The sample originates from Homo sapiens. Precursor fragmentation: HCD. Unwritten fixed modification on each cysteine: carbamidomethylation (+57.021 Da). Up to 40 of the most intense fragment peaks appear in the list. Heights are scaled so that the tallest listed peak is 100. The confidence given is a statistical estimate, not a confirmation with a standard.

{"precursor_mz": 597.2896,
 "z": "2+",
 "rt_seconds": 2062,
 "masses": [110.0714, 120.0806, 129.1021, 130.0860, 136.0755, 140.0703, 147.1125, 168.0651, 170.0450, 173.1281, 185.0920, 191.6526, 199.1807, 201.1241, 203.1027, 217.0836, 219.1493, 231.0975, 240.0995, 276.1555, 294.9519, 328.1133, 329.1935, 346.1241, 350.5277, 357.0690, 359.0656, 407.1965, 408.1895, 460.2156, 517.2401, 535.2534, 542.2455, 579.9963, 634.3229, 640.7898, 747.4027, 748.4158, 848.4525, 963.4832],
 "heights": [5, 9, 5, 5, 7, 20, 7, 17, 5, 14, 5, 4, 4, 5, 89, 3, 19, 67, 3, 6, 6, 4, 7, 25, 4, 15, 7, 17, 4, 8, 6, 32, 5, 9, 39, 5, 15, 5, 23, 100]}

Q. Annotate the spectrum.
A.
m/z 147.1125: y1
m/z 276.1555: y2
m/z 407.1965: y3
m/z 535.2534: y4
m/z 634.3229: y5
m/z 747.4027: y6
m/z 848.4525: y7
m/z 963.4832: y8
m/z 231.0975: b2
m/z 346.1241: b3
m/z 129.1021: y1-H2O
m/z 130.0860: y1-NH3
m/z 517.2401: y4-H2O
m/z 328.1133: b3-H2O
m/z 542.2455: b5-H2O
m/z 203.1027: a2
m/z 217.0836: int DT

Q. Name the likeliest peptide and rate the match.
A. TEDTLVQMEK
P(correct): 99%
Lower-ranked matches: none found